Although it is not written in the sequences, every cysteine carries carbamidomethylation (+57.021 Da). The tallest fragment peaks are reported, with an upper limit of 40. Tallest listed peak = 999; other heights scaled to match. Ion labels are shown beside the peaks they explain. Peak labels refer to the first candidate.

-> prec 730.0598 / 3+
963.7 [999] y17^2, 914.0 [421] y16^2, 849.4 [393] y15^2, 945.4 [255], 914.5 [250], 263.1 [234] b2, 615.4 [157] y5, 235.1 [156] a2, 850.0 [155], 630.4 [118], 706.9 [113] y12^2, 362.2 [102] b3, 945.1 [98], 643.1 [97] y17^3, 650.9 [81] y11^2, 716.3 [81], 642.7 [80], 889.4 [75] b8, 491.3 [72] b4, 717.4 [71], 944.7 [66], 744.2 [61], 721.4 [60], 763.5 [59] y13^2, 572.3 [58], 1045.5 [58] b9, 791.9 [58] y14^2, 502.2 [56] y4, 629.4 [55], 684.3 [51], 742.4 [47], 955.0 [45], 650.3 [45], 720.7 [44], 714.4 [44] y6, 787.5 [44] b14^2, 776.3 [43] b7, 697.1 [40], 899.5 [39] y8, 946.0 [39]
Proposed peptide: VYVEN[Deamidated]GLLRPFNAVIETPR [high]
Formula: C100H158N26O29
Theoretical neutral mass: 2187.1688 Da
Precursor error: -5.1 ppm
Share of listed intensity explained: 66%
Cleavages seen: 12 of 18
Stretches of unproven order: V1-Y2, P10-F11, N12-A13, E16-R19

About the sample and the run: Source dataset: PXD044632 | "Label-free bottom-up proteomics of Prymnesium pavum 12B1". The origin of the sample is Prymnesium parvum. Experimental condition: strain: 12B1; material: lyophilized cell pellet; extract: tryptic peptides (urea/SDS lysate). Digest: trypsin. Instrument: Orbitrap Fusion; fragmentation: CID. Fragment tolerance: 0.5 m/z.